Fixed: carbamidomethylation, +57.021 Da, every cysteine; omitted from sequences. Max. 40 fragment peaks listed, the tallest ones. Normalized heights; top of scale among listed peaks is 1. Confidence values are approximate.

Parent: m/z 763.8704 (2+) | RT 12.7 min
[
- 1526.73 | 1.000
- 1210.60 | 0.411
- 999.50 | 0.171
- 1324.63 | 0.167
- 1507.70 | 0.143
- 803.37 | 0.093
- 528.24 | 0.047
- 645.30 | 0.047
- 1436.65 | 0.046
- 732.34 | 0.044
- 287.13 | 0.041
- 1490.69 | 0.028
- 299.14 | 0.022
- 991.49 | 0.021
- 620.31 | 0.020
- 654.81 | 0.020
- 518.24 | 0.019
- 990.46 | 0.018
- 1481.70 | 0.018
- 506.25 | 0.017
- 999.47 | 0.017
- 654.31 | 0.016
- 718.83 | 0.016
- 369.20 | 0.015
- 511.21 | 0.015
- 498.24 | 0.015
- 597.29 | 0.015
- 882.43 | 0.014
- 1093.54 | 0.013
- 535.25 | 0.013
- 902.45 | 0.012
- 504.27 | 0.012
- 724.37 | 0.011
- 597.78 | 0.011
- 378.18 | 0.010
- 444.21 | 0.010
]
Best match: TTNPNPVASFEGHR 99%
Modifications: none | Elemental formula: C65H99N21O22 | Monoisotopic mass: 1525.7274 Da | Precursor mass error: -0.7 ppm | Intensity explained: 81% | Backbone bonds with an ion: 9 of 13 | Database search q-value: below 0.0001 | Taxon: Saccharomyces cerevisiae | Measured neutral mass: 1525.726 Da | Order not shown by the fragments: P4-N5, G12-R14
Fragment ions:
[
- 1526.73 | 1.000 precursor
- 1210.60 | 0.411 y11
- 999.50 | 0.171 y9
- 1324.63 | 0.167 y12
- 1507.70 | 0.143 ?
- 803.37 | 0.093 y7
- 528.24 | 0.047 b5
- 645.30 | 0.047 y5
- 1436.65 | 0.046 ?
- 732.34 | 0.044 y6
- 287.13 | 0.041 ?
- 1490.69 | 0.028 ?
- 299.14 | 0.022 b3-H2O
- 991.49 | 0.021 ?
- 620.31 | 0.020 ?
- 654.81 | 0.020 ?
- 518.24 | 0.019 ?
- 990.46 | 0.018 ?
- 1481.70 | 0.018 ?
- 506.25 | 0.017 ?
- 999.47 | 0.017 ?
- 654.31 | 0.016 y12-NH3++
- 718.83 | 0.016 ?
- 369.20 | 0.015 y3
- 511.21 | 0.015 b5-NH3
- 498.24 | 0.015 y4
- 597.29 | 0.015 y11-NH3++
- 882.43 | 0.014 b9
- 1093.54 | 0.013 ?
- 535.25 | 0.013 ?
- 902.45 | 0.012 y8
- 504.27 | 0.012 ?
- 724.37 | 0.011 b7
- 597.78 | 0.011 ?
- 378.18 | 0.010 ?
- 444.21 | 0.010 ?
]

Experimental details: Sample origin: Saccharomyces cerevisiae. Recorded for this sample: strain: BY4741; material: isolated vacuoles; genotype: vps35 deletion; time: stationary phase. Digestion of the proteins employed trypsin. The instrument in this experiment was timsTOF Pro.